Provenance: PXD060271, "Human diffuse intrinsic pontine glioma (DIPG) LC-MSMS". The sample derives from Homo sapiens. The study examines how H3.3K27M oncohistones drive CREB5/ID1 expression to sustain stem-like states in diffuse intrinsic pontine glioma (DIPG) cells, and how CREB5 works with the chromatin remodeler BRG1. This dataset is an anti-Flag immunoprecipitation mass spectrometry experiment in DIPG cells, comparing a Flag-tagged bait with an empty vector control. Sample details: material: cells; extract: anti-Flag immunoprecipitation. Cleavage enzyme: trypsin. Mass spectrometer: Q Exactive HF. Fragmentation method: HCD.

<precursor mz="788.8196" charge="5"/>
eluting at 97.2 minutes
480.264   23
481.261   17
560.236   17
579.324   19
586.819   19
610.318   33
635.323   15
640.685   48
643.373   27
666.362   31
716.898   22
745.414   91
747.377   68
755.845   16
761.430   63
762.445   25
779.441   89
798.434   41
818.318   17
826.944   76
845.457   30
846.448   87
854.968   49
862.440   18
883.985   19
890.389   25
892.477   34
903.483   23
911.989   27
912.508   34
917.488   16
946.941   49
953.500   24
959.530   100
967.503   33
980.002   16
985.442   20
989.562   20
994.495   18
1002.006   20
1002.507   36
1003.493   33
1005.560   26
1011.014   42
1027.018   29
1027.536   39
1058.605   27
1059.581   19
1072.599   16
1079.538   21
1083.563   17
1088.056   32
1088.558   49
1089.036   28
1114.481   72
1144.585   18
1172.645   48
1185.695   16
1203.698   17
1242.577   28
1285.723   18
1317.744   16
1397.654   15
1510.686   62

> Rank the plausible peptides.
LQTVHSIPLTINKEDDESPGLYGFLNVIVHSATGFK, 0.99

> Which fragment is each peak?
y9++ 480.264; b5+ 579.324; y11++ 586.819; y6+ 610.318; y18+++ 640.685; y12++ 643.373; b6+ 666.362; y13++ 716.898; y14++ 745.414; y7+ 747.377; b7-H2O+ 761.430; b7+ 779.441; y15++ 826.944; b15++ 845.457; y8+ 846.448; y17-NH3++ 903.483; y17++ 911.989; y9+ 959.530; b17++ 967.503; b9+ 989.562; b27+++ 994.495; b18-H2O++ 1002.006; b18-NH3++ 1002.507; b18++ 1011.014; y10+ 1058.605; b10-H2O+ 1072.599; b20-NH3++ 1079.538; b20++ 1088.056; b20++ isotope 1088.558; b21++ 1144.585; y11+ 1172.645; b11-H2O+ 1185.695; b11+ 1203.698; y12+ 1285.723; b12+ 1317.744

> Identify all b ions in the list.
b5, b6, b7, b9, b11, b12, b15, b17, b18, b20, b21 and b27.

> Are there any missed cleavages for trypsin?
Missed after K13; count 1.